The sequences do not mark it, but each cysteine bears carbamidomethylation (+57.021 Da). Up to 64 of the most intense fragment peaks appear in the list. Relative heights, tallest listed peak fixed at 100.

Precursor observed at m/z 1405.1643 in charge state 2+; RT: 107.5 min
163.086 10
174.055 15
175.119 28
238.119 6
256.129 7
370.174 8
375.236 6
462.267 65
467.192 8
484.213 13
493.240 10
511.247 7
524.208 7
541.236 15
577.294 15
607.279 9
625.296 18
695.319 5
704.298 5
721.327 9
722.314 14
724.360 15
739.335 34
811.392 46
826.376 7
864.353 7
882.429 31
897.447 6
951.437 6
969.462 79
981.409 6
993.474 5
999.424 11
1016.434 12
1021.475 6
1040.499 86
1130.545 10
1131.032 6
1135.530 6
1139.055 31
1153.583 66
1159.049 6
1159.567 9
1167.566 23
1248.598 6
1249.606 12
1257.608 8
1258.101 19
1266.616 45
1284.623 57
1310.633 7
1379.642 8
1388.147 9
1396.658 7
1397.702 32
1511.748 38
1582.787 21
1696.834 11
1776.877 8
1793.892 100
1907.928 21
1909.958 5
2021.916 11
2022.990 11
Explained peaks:
a1	163.086
y1	175.119
int. PTG-18	238.119
int. PTG	256.129
int. PGTN	370.174
y3	375.236
y4	462.267
int. PGTNN	484.213
int. PTGPGT	511.247
y5	577.294
y6	724.360
y7	811.392
y8	882.429
y17^2	897.447
y9	969.462
b10-17	999.424
b10	1016.434
y10	1040.499
y22-17^2	1130.545
y22^2	1139.055
y11	1153.583
y23-17^2	1159.049
y23^2	1167.566
y25-18^2	1257.608
y25-17^2	1258.101
y25^2	1266.616
y12	1284.623
p-17^2	1396.658
y13	1397.702
y14	1511.748
y15	1582.787
y16	1696.834
y17	1793.892
y18	1907.928
First choice: W[+3.9949]SPTGPGTNNPNANLMLASASFDSTVR [fairly high, 90%]
Matched intensity: 77%
Protein's organism: Mus musculus
Observed mass: 2808.314 Da
Order taken from the database: W1-S2, P3-T4, P6-N9, T25-V26

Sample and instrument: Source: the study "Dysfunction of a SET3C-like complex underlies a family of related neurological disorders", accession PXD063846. This sample is of Mus musculus origin. The sample: strain: Flp-In T-REx 293; material: cells; genotype: TBLR1 knockout; treatment: bait: wild-type TBLR1-mCherry. Proteins were digested with trypsin. Fragmentation technique: HCD.